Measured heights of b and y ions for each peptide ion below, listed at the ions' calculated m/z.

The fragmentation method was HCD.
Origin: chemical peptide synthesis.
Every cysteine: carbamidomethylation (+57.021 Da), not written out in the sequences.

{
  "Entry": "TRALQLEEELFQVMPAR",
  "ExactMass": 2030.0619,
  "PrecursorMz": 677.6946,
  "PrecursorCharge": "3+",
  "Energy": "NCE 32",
  "mzs": [165.100, 175.119, 285.672, 343.209, 406.735, 424.726, 442.277, 471.256, 474.249, 535.777, 570.336, 573.318, 592.320, 665.854, 683.420, 701.376, 812.462, 848.445, 941.505, 961.529, 1070.548, 1090.571, 1183.632, 1219.614, 1330.700],
  "intensities": [9, 24, 3, 72, 9, 4, 10, 13, 95, 24, 31, 100, 9, 4, 27, 90, 37, 83, 36, 16, 93, 4, 52, 5, 11],
  "label": ["b3++", "y1", "b5++", "y3", "b7++", "y7++", "b4", "b8++", "y4", "b9++", "b5", "y5", "b10++", "b11++", "b6", "y6", "b7", "y7", "b8", "y8", "b9", "y9", "b10", "y10", "b11"]
}

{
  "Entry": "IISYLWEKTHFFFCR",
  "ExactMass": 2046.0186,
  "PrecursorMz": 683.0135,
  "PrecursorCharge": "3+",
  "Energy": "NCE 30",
  "mzs": [175.119, 227.175, 314.207, 335.150, 457.211, 477.271, 482.218, 571.782, 629.286, 636.303, 729.343, 776.355, 785.885, 867.417, 910.932, 913.414, 967.475, 1014.461, 1142.556, 1271.599, 1457.678],
  "intensities": [7, 20, 5, 1, 1, 2, 2, 5, 10, 10, 30, 14, 20, 17, 100, 13, 11, 14, 6, 6, 2],
  "label": ["y1", "b2", "b3", "y2", "y6++", "b4", "y3", "y8++", "y4", "y9++", "y10++", "y5", "y11++", "y12++", "y13++", "y6", "y14++", "y7", "y8", "y9", "y10"]
}

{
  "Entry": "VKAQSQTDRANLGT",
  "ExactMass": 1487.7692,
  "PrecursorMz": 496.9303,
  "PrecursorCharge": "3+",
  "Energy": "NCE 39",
  "mzs": [120.066, 177.087, 228.171, 299.208, 427.266, 429.719, 507.770, 514.298, 543.289, 600.310, 631.352, 746.379, 847.427, 858.432, 1014.533, 1085.570, 1199.613],
  "intensities": [100, 25, 42, 16, 10, 3, 4, 3, 8, 51, 4, 11, 10, 16, 3, 6, 6],
  "label": ["y1", "y2", "b2", "b3", "b4", "b8++", "b9++", "b5", "b10++", "b11++", "y6", "y7", "y8", "b8", "b9", "b10", "b11"]
}

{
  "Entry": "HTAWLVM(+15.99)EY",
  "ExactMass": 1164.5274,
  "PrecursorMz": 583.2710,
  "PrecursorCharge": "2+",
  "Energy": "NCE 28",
  "mzs": [182.081, 239.114, 305.161, 310.151, 311.124, 354.695, 428.213, 458.159, 492.734, 496.230, 557.228, 609.314, 670.312, 708.383, 855.418, 984.461],
  "intensities": [37, 14, 3, 7, 13, 17, 23, 46, 2, 22, 6, 62, 2, 100, 41, 25],
  "label": ["y1", "b2", "b5++", "b3", "y2", "b6++", "b7++", "y3", "b8++", "b4", "y4", "b5", "y5", "b6", "b7", "b8"]
}

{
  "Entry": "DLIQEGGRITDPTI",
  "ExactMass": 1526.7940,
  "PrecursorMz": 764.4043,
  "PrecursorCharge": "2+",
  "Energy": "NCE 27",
  "mzs": [132.102, 229.118, 233.150, 330.202, 342.202, 435.227, 445.229, 470.261, 546.277, 593.807, 599.304, 599.807, 648.333, 650.349, 656.325, 659.361, 698.857, 706.891, 815.462, 869.448, 872.484, 929.505, 982.532, 1058.548, 1083.579, 1186.606, 1198.606, 1299.690, 1396.707],
  "intensities": [4, 52, 11, 100, 27, 1, 20, 9, 3, 13, 12, 6, 5, 10, 2, 3, 6, 1, 2, 9, 9, 50, 15, 39, 25, 33, 76, 3, 2],
  "label": ["y1", "b2", "y2", "y3", "b3", "b8++", "y4", "b4", "y5", "y11++", "b5", "b11++", "b12++", "y12++", "b6", "y6", "b13++", "y13++", "y7", "b8", "y8", "y9", "b9", "y10", "b10", "y11", "b11", "y12", "b13"]
}